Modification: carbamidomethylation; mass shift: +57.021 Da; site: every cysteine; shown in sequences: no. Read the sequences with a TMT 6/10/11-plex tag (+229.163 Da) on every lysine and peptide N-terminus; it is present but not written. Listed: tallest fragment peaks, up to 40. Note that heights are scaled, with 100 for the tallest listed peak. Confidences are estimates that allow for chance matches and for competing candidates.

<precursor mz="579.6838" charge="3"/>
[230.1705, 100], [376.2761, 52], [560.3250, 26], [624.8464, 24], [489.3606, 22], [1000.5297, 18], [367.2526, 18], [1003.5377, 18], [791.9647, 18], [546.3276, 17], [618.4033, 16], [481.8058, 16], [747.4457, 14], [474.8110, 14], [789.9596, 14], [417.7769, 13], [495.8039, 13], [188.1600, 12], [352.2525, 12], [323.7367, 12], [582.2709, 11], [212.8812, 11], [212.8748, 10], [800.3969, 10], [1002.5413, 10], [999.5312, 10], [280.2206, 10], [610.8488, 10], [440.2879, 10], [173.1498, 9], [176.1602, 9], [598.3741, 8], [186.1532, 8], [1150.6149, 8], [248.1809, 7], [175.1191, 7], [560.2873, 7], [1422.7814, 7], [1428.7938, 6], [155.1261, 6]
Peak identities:
- 230.1705: whole tag
- 376.2761: y1
- 489.3606: y2
- 495.8039: b5 2+
- 560.3250: b6 2+
- 618.4033: y3
- 624.8464: b7 2+
- 747.4457: y4
- 1150.6149: y8
Candidate: KSSTQEEIK
Reliability: very strong, 99%
Close rivals: nothing close
Mods: only the fixed ones
Chemical formula: C67[13C]12H136N15[15N]3O24
Monoisotopic mass: 1736.0288 Da
Mass error: +0.4 ppm
Intensity explained: 44%
Bond coverage: 5 of 8
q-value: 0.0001
Organism: Mus musculus
Order taken from the database: S2-Q5

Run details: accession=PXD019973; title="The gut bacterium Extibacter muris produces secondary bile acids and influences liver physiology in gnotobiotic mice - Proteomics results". Sample species: Mus musculus. Proteolytic enzyme: trypsin. Acquisition was done on Q Exactive HF.